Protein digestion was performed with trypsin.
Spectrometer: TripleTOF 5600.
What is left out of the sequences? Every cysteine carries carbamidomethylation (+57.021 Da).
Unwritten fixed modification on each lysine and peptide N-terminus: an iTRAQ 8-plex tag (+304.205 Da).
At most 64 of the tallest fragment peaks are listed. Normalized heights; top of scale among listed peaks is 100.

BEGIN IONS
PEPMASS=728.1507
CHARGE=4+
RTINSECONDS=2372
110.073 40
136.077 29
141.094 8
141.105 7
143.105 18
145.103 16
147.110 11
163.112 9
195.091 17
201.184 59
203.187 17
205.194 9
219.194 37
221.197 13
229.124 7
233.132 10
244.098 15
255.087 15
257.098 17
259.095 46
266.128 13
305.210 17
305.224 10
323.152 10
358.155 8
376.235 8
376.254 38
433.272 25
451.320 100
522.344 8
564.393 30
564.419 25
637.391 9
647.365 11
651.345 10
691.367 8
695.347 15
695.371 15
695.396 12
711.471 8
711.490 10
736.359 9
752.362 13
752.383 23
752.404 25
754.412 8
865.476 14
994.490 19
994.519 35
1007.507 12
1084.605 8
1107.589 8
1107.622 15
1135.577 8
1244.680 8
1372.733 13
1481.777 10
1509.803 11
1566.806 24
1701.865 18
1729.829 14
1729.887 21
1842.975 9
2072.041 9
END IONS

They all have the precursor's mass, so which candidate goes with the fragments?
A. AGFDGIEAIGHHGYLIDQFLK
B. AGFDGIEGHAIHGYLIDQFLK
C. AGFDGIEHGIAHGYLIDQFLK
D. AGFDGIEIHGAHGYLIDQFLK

D
The number of matched b and y ions is 14 for A, 14 for B, 15 for C and 17 for D.

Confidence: almost certain
Peak labels: 451.320 = y1+, 110.073 = immonium H, 376.254 = b1+, 994.519 = b7+, 564.393 = y2+, 136.077 = immonium Y, 433.272 = b2+, 1566.806 = b13+, 752.383 = b5+, 1729.887 = b14+, 1701.865 = a14+, 695.371 = b4+, 865.476 = b6+, 266.128 = internal HGA, 1372.733 = b11+, 1509.803 = b12+, 651.345 = b10++, 1842.975 = b15+, 711.471 = y3+, 1107.589 = b8+, 1244.680 = b9+, 358.155 = internal HGY